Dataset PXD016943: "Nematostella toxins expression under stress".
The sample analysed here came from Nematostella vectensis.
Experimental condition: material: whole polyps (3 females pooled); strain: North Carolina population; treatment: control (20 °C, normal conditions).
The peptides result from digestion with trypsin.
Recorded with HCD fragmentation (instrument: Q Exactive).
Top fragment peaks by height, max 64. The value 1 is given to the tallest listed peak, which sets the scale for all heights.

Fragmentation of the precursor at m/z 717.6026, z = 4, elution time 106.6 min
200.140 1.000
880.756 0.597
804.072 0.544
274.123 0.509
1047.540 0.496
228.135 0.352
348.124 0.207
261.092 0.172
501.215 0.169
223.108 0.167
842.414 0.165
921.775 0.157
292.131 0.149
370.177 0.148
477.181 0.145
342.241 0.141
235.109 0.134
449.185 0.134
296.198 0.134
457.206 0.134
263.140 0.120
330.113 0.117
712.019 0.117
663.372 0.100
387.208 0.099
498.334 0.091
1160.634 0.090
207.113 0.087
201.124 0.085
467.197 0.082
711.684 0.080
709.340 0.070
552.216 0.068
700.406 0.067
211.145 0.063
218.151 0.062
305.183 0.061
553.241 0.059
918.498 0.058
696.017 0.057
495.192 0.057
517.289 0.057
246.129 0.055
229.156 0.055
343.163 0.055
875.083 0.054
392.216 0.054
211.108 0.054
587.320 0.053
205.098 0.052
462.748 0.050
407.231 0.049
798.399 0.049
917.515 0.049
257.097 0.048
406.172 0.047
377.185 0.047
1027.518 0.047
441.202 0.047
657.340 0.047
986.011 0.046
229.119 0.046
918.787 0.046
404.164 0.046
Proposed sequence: NLDDPIDDERLREEFSPYGTISSAK
Confidence: fairly high, 90%
Elemental formula: C123H191N33O46 | Calculated monoisotopic mass: 2866.3621 Da | Intensity explained: 38% | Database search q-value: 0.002 | Protein match: Polyadenylate-binding protein (NEMVEDRAFT_v1g230864, A7SSV8) | Position in protein: 303-327 | Protein's organism: Nematostella vectensis | Residues the ladder does not order: N1-L2, P5-D8, E9-Y18, G19-I21, A24-K25
Peak labels:
218.151	y2
305.183	y3
392.216	y4
663.372	y7
657.340	y17^3+
804.072	y21^3+
842.414	y22^3+
880.756	y23^3+
228.135	b2
343.163	b3
201.124	y2-NH3
211.108	b2-NH3
200.140	a2
441.202	internal LDDP